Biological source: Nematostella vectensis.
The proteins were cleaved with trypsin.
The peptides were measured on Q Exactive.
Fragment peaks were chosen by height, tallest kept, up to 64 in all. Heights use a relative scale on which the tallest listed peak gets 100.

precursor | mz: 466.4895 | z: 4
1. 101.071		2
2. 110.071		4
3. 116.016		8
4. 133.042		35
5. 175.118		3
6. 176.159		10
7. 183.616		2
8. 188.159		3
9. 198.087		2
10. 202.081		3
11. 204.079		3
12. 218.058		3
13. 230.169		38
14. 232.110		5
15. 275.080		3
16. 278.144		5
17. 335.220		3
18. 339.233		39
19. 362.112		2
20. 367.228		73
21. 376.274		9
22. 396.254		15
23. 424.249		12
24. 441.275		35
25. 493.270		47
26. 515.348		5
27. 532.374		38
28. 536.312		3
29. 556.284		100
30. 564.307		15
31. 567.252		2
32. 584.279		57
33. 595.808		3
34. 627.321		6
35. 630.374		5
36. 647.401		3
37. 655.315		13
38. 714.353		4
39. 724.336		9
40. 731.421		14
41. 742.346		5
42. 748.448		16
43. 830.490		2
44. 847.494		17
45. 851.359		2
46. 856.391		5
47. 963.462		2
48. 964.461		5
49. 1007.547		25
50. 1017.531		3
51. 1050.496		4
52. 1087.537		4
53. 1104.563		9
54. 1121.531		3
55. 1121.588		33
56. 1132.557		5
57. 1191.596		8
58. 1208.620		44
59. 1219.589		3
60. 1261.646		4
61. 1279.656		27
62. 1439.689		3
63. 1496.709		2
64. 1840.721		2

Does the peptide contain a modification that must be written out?
Yes, specifically a TMT 6/10/11-plex tag on the N-terminus, carbamidomethylation on C3, carbamidomethylation on C7 and a TMT 6/10/11-plex tag on K12.

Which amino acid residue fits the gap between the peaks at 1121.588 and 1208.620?
It works out to 87.032, which fits serine (S) (residue mass 87.032).

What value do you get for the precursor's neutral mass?
In daltons, 1861.929, from (m/z − 1.00728) × 4.

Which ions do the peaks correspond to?
- 110.07: immonium H
- 133.04: immonium C(cam)
- 202.08: internal SN
- 218.06: internal GC[Carbamidomethyl]
- 230.17: tag ion
- 275.08: internal NC[Carbamidomethyl]
- 339.23: a1
- 362.11: internal SNC[Carbamidomethyl]
- 367.23: b1
- 376.27: y1
- 396.25: a2
- 424.25: b2
- 515.35: y2-NH3
- 532.37: y2
- 556.28: a3
- 584.28: b3
- 595.81: y8-H2O++
- 627.32: a4
- 630.37: y3-NH3
- 647.40: y3
- 655.32: b4
- 714.35: a5
- 724.34: b5-H2O
- 731.42: y4-NH3
- 742.35: b5
- 748.45: y4
- 830.49: y5-NH3
- 856.39: b6
- 1007.55: y6
- 1104.56: y7-NH3
- 1121.59: y7
- 1191.60: y8-NH3
- 1208.62: y8
- 1261.65: y9-H2O
- 1279.66: y9
- 1439.69: y10
- 1496.71: y11

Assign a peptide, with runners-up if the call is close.
[TMT6plex]-HGC[Carbamidomethyl]ASNC[Carbamidomethyl]VTDRK[TMT6plex]
Confidence: almost certain, 99%